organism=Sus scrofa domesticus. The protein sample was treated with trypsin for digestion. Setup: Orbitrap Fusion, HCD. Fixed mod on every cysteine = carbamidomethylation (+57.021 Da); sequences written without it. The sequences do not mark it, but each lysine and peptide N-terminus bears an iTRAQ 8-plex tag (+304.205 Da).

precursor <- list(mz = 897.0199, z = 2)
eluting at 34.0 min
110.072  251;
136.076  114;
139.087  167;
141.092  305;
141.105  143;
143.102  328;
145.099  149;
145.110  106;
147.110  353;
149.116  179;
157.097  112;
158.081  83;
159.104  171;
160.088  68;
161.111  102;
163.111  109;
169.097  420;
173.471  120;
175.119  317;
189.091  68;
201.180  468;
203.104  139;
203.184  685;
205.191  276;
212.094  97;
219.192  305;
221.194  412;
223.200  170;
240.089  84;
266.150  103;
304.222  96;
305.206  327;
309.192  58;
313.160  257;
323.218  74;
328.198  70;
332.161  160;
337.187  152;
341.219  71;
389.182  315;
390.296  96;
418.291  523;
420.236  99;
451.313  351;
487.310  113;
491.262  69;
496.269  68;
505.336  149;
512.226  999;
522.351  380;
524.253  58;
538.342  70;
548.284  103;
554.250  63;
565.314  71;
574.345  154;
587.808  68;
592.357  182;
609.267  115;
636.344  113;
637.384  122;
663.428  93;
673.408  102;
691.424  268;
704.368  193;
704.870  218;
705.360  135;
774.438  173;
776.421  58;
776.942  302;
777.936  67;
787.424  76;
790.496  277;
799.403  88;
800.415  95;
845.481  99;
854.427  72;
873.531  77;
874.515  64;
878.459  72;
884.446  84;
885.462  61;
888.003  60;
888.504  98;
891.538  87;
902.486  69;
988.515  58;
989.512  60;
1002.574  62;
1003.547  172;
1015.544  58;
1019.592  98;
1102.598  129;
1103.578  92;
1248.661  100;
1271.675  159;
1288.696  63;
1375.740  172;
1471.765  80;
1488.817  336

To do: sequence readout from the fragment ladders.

The precursor m/z of 897.0199 at charge 2+ translates to a neutral mass of 1792.025 Da.

Take water plus a proton (19.018) as the start and read the y series from the C-terminus:
y1 451.313: +432.295 = K(+304.21)
y2 522.351: +71.038 = A
y3 637.384: +115.033 = D
y4 774.438: +137.054 = H
y5 902.486: +128.048 = Q
y6 1003.547: +101.061 = T
y7 1102.598: +99.051 = V
y? 1288.696: +186.098 = a gap that may be W, or S + V (this step gives no order)
y? 1375.740: +87.044 = S
The last y ion falls 417.29 short of MH+, which corresponds to L/I with the terminal +304.21

In the b series, reading runs from the N-terminus and begins at a proton (1.007):
b1 418.291: +417.284 = L/I with the terminal +304.21
b2 505.336: +87.045 = S
b3 592.357: +87.021 = S
b4 691.424: +99.067 = V
b5 790.496: +99.072 = V
b6 891.538: +101.042 = T
b7 1019.592: +128.054 = Q
b9 1271.675: +252.083 = a gap that may be D + H (this step gives no order)
From the last b ion to the whole peptide (MH+, less water): 503.35 = a gap that may be A + K(+304.21) (this step gives no order)

Match: LSSVVTQHDAK, calculated mass 1792.030 Da. The mass differences alone cannot distinguish L from I.

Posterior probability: 0.99
Peak assignments:
- imm. H, 110.072
- a1, 390.296
- b1, 418.291
- y1, 451.313
- b2-18, 487.310
- b2, 505.336
- y2, 522.351
- b3-18, 574.345
- b3, 592.357
- b9^2+, 636.344
- y3, 637.384
- a4, 663.428
- b4-18, 673.408
- b4, 691.424
- y4, 774.438
- b5, 790.496
- b6-18, 873.531
- y5-17, 885.462
- precursor-18^2+, 888.003
- precursor-17^2+, 888.504
- b6, 891.538
- y5, 902.486
- b7-17, 1002.574
- y6, 1003.547
- b7, 1019.592
- y7, 1102.598
- b9, 1271.675
- y9, 1288.696
- y10, 1375.740